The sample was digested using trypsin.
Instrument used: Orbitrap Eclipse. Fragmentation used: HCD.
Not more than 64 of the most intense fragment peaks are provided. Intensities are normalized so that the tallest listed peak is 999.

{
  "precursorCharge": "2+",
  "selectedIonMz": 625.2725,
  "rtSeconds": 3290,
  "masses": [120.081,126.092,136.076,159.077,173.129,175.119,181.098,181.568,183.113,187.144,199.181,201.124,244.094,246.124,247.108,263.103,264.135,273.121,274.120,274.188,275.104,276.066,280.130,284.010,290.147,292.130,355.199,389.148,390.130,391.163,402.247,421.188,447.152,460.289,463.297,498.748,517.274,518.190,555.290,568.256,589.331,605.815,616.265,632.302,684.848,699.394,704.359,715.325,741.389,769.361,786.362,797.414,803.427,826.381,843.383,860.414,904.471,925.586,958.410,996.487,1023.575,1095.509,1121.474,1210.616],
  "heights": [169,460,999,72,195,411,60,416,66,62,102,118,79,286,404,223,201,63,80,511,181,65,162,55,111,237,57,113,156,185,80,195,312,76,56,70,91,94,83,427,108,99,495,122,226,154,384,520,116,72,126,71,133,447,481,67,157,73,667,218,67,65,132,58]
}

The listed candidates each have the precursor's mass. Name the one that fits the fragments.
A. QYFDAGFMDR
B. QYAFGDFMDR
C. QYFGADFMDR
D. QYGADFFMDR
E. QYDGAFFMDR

Result: E, QYDGAFFMDR. Count of matched b and y ions: 7 for A, 7 for B, 7 for C, 8 for D and 10 for E.

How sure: 0.99
Peak identities:
175.119,y1
290.147,y2
421.188,y3
568.256,y4
715.325,y5
786.362,y6
843.383,y7
958.410,y8
1121.474,y9
292.130,b2
273.121,y2-NH3
274.120,b2-H2O
275.104,b2-NH3
389.148,b3-H2O
390.130,b3-NH3
447.152,b4-NH3
518.190,b5-NH3
264.135,a2
616.265,parent-H2O²⁺
244.094,int DGA
391.163,int DGAF
120.081,F immonium
136.076,Y immonium